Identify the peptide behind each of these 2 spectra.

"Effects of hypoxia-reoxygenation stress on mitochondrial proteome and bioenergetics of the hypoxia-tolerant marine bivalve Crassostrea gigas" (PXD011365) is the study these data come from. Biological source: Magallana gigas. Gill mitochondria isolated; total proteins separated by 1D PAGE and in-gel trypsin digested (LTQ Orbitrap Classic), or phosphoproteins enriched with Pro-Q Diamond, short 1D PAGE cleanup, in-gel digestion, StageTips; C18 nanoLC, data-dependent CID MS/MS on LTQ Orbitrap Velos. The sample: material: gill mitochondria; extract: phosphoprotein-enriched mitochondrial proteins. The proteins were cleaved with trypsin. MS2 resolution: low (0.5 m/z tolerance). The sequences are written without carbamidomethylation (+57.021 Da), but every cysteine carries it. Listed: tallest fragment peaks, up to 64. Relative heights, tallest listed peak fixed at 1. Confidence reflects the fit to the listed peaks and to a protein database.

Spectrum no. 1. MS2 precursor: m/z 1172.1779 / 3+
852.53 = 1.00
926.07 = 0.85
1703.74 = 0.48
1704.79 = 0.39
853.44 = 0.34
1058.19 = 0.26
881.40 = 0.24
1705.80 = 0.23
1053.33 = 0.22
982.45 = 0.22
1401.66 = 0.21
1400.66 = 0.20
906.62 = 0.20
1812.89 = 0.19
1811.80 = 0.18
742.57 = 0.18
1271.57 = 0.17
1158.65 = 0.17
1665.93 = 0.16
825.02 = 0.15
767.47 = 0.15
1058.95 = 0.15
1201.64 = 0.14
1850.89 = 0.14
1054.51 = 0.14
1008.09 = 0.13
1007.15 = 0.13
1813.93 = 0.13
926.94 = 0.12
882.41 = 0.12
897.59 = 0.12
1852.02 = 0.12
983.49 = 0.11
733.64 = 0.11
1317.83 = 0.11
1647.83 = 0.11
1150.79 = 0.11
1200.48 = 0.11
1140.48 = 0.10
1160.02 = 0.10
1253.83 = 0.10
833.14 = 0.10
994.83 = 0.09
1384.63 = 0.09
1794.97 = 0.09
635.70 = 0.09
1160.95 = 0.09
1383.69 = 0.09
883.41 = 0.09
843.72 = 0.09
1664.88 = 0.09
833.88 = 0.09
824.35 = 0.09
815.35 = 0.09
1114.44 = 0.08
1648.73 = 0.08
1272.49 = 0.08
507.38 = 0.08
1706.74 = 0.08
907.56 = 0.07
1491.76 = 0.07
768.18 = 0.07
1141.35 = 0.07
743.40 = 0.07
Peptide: QTFSGHESDINAITYFPN(+0.98)GYAFATGSDDATCR
Confidence: 85%
Monoisotopic mass: 3513.5055 Da
Backbone bonds with an ion: 12 of 31
Residues whose order the peaks leave open: Q1-A12, T14-Y15, P17-N18, G19-Y20, S26-D28, A29-R32
Assigned peaks: 852.53: y16^2, 926.07: y17^2, 1703.74: y16, 1704.79: y16 iso1, 1058.19: y19^2, 881.40: y8, 1053.33: y10, 982.45: y9, 1401.66: b13 iso1, 1400.66: b13, 906.62: b16^2, 1812.89: b16 iso1, 1811.80: b16, 1271.57: y12, 1850.89: y17, 1054.51: y10 iso1, 882.41: y8 iso1, 897.59: b16-H2O^2, 1852.02: y17 iso1, 983.49: y9 iso1, 1317.83: b24^2, 1647.83: b15-NH3, 1200.48: y11, 833.14: b15^2, 1384.63: b13-NH3 iso1, 1383.69: b13-NH3, 1664.88: b15, 824.35: y7, 1114.44: y20^2, 1648.73: b15-NH3 iso1, 1272.49: y12 iso1, 507.38: y4, 1491.76: y14

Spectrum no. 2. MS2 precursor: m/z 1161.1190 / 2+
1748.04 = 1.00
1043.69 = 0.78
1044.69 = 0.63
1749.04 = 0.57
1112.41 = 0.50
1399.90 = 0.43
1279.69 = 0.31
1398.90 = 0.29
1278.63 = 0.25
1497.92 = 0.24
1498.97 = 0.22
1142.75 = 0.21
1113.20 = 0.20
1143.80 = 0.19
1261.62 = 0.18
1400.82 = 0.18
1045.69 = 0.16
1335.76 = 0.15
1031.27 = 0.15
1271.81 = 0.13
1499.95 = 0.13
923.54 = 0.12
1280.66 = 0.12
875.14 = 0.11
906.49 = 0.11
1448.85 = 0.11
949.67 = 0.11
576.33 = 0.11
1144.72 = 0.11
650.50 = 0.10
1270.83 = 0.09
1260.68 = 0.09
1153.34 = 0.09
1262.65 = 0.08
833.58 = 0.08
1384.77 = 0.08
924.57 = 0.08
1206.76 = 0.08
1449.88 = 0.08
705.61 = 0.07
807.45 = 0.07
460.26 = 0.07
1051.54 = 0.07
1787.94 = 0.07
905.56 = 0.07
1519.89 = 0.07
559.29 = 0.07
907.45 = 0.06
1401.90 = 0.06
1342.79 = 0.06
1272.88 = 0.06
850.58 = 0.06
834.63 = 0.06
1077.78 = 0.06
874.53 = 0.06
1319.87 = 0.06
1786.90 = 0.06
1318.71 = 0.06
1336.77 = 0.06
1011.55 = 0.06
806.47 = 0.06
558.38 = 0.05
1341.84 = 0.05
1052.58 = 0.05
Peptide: NFYGGN(+0.98)GIVGAQVPLGAGIAFGLK
Confidence: 85%
Monoisotopic mass: 2320.2216 Da
Backbone bonds with an ion: 9 of 23
Residues whose order the peaks leave open: N1-I8, P14-L15, G16-A17, G18-I19, A20-K24
Assigned peaks: 1043.69: y11, 1044.69: y11 iso1, 1398.90: y15, 1278.63: b13, 1497.92: y16, 1498.97: y16 iso1, 1142.75: y12, 1143.80: y12 iso1, 1261.62: b13-NH3, 923.54: b9, 906.49: b9-NH3, 1270.83: y13, 1260.68: b13-H2O, 1262.65: b13-NH3 iso1, 833.58: y9, 924.57: b9 iso1, 705.61: y7, 807.45: b8-NH3, 1051.54: b11, 1787.94: b19 iso1, 905.56: b9-H2O, 907.45: b9-NH3 iso1, 1786.90: b19, 806.47: b8-H2O, 1341.84: y14, 1052.58: b11 iso1